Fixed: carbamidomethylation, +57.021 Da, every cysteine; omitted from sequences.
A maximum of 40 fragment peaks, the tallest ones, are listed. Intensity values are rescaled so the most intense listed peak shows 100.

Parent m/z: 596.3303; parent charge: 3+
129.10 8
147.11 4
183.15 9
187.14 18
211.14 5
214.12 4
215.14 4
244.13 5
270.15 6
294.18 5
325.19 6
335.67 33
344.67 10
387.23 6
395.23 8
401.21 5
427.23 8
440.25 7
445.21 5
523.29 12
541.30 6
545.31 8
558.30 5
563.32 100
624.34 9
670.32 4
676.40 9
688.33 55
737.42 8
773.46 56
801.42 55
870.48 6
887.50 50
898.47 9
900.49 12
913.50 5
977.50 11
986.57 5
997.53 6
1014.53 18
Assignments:
y1-H2O	129.10
y1	147.11
internal PL-CO	183.15
internal PL	211.14
internal VN	214.12
b2	244.13
internal PAT	270.15
y2	294.18
internal NPL	325.19
b6-H2O++	335.67
b6++	344.67
y7++	387.23
y3	395.23
b7++	401.21
b4	440.25
internal PVTM(ox)	445.21
b5-H2O	523.29
b5	541.30
y5-H2O	545.31
internal PVTM(ox)L	558.30
y5	563.32
b6-CH4SO	624.34
b6-H2O	670.32
y6	676.40
b6	688.33
b7-CH4SO	737.42
y7	773.46
b7	801.42
y8-NH3	870.48
y8	887.50
b8	900.49
y9	986.57
b9	1014.53
Candidate: KDPVTM(ox)LVNPLPATFK
Estimated probability: 0.99
Modifications: oxidation on M6; Chemical formula: C82H135N19O23S; Precursor mass error: -0.5 ppm; Share of listed intensity explained: 90%; Backbone bonds with an ion: 12 of 15; Order taken from the database: K1-D2, P3-V4, P12-A13

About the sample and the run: Species: Prevotella intermedia ATCC 25611 = DSM 20706. Recorded for this sample: strain: ATCC 25611. The proteins had been digested by trypsin. The data come from Orbitrap Fusion Lumos.